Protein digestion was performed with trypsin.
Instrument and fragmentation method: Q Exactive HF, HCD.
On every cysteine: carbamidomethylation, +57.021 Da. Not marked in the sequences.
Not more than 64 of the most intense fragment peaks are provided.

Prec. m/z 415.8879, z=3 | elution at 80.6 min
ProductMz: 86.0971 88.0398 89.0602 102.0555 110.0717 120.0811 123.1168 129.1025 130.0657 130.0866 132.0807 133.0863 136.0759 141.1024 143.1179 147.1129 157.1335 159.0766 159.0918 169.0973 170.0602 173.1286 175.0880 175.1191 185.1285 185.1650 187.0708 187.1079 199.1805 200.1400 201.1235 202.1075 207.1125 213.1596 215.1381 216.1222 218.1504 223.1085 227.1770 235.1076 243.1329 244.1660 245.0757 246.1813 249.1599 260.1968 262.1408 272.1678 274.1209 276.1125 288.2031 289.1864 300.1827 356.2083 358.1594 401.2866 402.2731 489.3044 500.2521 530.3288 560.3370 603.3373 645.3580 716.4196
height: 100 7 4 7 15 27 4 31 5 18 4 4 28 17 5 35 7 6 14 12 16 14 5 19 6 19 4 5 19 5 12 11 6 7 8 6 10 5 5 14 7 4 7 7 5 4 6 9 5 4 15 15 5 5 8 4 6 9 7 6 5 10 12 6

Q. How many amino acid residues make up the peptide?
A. A total of 13 residues.

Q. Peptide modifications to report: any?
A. No modification to report.

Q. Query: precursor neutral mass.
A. 1244.642 Da, calculated as (m/z − 1.00728) × 3.

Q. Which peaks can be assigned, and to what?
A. y1 +K = 147.1129, y2 +A = 218.1504, y3 +A = 289.1864, y4 +I = 402.2731, y5 +S = 489.3044, y6 +A = 560.3370, b2 +AP = 169.0973, b5 +PSF = 500.2521, y1-H2O = 129.1025, y1-NH3 = 130.0866, y2-H2O = 200.1400, y2-NH3 = 201.1235, a2 = 141.1024, immonium L/I = 86.0971, immonium D = 88.0398, immonium F = 120.0811

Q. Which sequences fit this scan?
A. APPSFADASIAAK (confidence 99%)